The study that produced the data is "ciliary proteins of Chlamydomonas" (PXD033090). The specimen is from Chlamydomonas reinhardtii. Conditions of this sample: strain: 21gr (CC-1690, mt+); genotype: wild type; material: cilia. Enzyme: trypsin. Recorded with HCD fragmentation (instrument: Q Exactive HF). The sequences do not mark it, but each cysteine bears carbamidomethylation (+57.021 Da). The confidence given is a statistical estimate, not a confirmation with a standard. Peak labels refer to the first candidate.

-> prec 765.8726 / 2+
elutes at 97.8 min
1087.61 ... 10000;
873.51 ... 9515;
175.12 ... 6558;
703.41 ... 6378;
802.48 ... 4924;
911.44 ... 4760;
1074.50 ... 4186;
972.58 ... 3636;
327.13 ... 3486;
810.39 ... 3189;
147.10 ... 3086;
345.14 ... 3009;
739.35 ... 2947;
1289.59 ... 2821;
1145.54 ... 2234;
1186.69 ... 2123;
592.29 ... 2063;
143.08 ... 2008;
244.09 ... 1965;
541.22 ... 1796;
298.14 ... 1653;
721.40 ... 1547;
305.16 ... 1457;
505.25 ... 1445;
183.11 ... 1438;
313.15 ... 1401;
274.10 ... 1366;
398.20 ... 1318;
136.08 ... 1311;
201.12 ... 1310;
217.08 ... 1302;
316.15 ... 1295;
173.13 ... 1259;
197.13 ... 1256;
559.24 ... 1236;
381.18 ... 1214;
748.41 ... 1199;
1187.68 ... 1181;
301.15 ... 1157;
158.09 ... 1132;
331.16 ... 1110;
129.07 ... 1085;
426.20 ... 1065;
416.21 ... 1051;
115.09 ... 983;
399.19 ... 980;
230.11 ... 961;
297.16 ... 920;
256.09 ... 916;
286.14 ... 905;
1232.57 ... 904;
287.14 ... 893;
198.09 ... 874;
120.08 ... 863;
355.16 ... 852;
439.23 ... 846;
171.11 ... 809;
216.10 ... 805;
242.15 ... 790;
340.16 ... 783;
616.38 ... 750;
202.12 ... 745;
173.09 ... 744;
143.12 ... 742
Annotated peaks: 175.12 [y1 +R]; 505.25 [y4 +GCL]; 592.29 [y5 +S]; 739.35 [y6 +F]; 810.39 [y7 +A]; 911.44 [y8 +T]; 1074.50 [y9 +Y]; 1145.54 [y10 +A]; 1232.57 [y11 +S]; 1289.59 [y12 +G]; 143.08 [b2 +AA]; 242.15 [b3 +V]; 158.09 [y1-NH3]; 439.23 [b6-H2O]; 115.09 [a2]; 198.09 [internal GSA-H2O]; 216.10 [internal GSA]; 120.08 [F immonium]; 136.08 [Y immonium]
Interpretation: AAVGSAYTAFSGCLR 99%
Chemical formula: C66H103N19O21S
Precursor error: +0.6 ppm
Matched intensity: 32%
Bonds covered: 11 of 14
Protein: Tetratricopeptide repeat protein 29 (p44, A9ZPM1)
Organism: Chlamydomonas reinhardtii
Observed mass: 1529.731 Da
Residues whose order the peaks leave open: G12-L14